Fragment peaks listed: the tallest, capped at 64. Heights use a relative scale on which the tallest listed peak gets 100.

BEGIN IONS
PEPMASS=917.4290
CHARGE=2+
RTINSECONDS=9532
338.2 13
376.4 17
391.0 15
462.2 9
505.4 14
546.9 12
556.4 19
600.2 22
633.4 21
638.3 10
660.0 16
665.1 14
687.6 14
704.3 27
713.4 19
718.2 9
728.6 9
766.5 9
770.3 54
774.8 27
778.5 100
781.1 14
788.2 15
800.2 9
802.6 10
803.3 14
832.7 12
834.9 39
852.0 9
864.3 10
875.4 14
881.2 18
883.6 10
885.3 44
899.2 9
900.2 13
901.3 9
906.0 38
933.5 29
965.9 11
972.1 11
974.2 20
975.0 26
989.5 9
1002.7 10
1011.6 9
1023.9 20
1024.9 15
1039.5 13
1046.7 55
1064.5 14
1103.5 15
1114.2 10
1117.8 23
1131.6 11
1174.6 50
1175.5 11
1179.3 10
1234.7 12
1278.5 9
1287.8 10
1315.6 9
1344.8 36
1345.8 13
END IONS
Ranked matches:
#1 C[Carbamidomethyl]DDVGLGALYGLFDYR (secure)
Theoretical neutral mass: 1832.8403 Da | Precursor error: +1.7 ppm | Backbone bonds with an ion: 10 of 15 | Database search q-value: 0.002 | Order not shown by the fragments: C1-D3, G7-A8, F13-D14, Y15-R16
What each peak is: y(8) (1046.7); y(6) (770.3); y(10) (1174.6); y(12) (1344.8); y(7) (933.5); y(4) (600.2); y(5) (713.4); b(8) (788.2); b(11)-H2O (1103.5); b(3) (391.0); b(10) (1064.5); y(12) M+1 (1345.8); y(2) (338.2); b(12) (1234.7); y(10) M+1 (1175.5); y(11) (1287.8); a(4) (462.2)

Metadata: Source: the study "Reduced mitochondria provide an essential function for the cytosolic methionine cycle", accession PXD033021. The sample was sourced from Paratrimastix pyriformis. Conditions of this sample: material: cells; tmt channels: differential centrifugation subcellular fractions (LOPIT). Digestion: trypsin. Fragmentation by CID; spectra measured on Orbitrap Fusion. Fragments were measured at unit resolution, so match them within 0.5 m/z.